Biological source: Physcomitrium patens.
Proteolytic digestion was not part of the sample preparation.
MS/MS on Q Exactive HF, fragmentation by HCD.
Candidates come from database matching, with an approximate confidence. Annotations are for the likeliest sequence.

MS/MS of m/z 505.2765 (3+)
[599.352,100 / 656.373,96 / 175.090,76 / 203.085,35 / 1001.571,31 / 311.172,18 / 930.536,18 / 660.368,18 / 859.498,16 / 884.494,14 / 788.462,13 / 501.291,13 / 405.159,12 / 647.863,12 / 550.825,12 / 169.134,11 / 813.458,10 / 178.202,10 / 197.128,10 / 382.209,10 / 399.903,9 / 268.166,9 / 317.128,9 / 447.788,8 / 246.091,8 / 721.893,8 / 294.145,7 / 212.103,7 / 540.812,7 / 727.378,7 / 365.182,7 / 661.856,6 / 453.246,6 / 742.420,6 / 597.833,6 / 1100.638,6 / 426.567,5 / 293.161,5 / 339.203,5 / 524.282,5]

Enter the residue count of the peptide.
16 amino acid residues.

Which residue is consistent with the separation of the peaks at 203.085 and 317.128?
They sit 114.043 apart, and that matches asparagine (N) (residue mass 114.043).

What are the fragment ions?
y7 at 660.368 | y8 at 788.462 | y9 at 859.498 | y10 at 930.536 | y11 at 1001.571 | y11++ at 501.291 | y12 at 1100.638 | y12++ at 550.825 | y13++ at 599.352 | y13+++ at 399.903 | y14++ at 656.373 | y15++ at 721.893 | b2 at 203.085 | b3 at 317.128 | y14-NH3++ at 647.863 | a2 at 175.090 | internal PV-CO at 169.134 | internal PV at 197.128 | internal NP at 212.103 | internal MN at 246.091 | internal PVA at 268.166 | internal NPV at 311.172 | internal PVAA at 339.203 | internal NPVA at 382.209

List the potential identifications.
AMNPVAAAKSKAGQAV
Confidence in the match: 99%